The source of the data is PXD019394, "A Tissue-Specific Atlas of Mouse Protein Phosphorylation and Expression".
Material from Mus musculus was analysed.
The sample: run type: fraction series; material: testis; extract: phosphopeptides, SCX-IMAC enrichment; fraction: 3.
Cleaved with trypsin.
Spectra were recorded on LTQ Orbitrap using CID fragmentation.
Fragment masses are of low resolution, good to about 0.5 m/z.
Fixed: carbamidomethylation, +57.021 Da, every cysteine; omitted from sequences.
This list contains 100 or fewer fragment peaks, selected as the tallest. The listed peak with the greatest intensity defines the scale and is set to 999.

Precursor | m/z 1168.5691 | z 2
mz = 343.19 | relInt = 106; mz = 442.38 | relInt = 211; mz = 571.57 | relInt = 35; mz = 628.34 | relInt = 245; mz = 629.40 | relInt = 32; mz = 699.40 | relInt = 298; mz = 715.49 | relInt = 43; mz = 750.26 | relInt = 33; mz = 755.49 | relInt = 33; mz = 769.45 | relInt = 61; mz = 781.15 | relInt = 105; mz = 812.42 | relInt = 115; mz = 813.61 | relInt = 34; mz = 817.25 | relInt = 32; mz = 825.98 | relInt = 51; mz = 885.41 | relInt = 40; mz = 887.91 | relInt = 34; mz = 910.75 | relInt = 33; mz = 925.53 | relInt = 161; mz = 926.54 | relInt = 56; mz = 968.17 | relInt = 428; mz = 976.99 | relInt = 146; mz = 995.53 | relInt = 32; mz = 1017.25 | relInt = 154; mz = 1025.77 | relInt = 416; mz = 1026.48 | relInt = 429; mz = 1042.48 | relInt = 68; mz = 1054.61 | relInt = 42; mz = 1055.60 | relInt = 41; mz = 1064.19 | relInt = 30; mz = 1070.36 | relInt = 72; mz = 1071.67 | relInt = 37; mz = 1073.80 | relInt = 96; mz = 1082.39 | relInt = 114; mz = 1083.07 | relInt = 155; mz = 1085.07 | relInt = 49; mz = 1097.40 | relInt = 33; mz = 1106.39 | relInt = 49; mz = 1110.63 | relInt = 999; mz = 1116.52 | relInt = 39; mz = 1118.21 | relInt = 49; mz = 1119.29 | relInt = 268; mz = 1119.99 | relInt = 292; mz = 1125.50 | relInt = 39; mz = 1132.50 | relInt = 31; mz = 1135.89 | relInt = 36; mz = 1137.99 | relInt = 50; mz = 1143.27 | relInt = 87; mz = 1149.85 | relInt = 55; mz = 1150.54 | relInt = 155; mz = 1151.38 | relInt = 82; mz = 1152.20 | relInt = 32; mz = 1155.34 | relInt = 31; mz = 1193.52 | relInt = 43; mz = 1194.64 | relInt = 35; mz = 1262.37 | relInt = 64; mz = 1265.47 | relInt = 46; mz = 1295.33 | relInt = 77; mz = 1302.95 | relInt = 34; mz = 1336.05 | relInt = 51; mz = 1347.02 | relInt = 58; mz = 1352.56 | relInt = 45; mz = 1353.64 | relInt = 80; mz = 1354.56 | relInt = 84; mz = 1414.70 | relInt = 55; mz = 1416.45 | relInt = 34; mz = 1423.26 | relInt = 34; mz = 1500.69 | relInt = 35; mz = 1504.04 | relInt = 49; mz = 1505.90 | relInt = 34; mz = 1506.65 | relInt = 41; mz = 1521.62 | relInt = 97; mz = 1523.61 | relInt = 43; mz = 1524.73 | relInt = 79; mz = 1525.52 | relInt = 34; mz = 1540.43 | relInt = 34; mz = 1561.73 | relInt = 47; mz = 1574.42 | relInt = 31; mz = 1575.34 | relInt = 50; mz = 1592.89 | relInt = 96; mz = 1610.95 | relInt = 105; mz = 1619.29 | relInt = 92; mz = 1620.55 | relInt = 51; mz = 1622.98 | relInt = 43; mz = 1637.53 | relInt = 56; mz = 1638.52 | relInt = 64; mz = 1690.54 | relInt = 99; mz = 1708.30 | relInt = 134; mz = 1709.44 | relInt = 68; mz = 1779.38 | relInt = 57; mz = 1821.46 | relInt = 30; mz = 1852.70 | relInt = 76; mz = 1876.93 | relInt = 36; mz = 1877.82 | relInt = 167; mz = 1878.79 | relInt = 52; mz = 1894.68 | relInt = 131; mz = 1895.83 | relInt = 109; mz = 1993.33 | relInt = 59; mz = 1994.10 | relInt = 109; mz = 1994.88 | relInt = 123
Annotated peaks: y3 343.19, y4 442.38, y6 or b7 628.34, y7 699.40, b8 715.49, y8 812.42, y8 iso1 813.61, b10-98 885.41, y9 925.53, y9 iso1 926.54, y20-98^2 976.99, y20^2 1026.48, y10 1054.61, y21^2 1082.39, y22^2 1118.21, parent-98^2 1119.99, y13 1353.64, y13 iso1 1354.56, b15-18 1506.65, b15 1524.73, y16-98 or b17-98 1610.95, b19-18 1876.93, b19-17 1877.82, b19-17 iso1 1878.79, b20 1994.10
Candidates, best first: {"TALPTSGSS[Phospho]TGELELLAGEVPAR": 0.45, "TALPTSGSST[Phospho]GELELLAGEVPAR": 0.25, "TALPTS[Phospho]GSSTGELELLAGEVPAR": 0.20, "TALPTSGS[Phospho]STGELELLAGEVPAR": 0.05}
Same sequence; the site is what is uncertain.
Species: Mus musculus